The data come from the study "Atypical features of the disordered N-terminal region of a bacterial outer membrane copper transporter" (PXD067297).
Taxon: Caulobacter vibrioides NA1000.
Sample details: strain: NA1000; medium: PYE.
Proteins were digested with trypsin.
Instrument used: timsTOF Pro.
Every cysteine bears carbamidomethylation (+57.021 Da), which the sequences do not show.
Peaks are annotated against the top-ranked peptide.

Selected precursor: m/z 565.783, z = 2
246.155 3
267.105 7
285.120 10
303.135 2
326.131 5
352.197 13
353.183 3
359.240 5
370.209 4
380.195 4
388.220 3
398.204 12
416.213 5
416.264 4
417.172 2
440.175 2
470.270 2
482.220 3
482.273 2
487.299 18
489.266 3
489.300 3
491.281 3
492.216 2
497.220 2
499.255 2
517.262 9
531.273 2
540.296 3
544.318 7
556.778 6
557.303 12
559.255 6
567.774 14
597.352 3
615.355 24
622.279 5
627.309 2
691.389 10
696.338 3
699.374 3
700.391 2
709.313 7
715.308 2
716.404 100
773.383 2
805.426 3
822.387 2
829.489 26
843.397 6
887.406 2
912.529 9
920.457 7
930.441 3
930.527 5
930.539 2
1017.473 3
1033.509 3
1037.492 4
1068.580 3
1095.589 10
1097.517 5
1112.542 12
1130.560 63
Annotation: 246.155 y2 +AR | 416.264 y4 +AV | 544.318 y5 +Q | 715.308 b7 | 556.778 precursor-H2O 2+ | 1130.560 precursor
Candidate: [Acetyl]-MSAAPSQAVAR - 90%
Mods: acetylation on the N-terminus
Elemental formula: C46H79N15O16S
Bond coverage: 3 of 10
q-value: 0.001
Protein match: GTP-binding protein (CA606_02240, A0A290MQT2)
Position in protein: 1-11
Observed mass: 1129.551 Da
Residues the ladder does not order: M1-S6, A8-V9, A10-R11
Apparently also in the isolation window: GGSTITQQLAR, charge 2, m/z 566.31; its peaks: 359.240 y3 | 416.213 b5 | 487.299 y4 | 517.262 b6 | 615.355 y5 | 716.404 y6 | 773.383 b8 | 829.489 y7 | 930.539 y8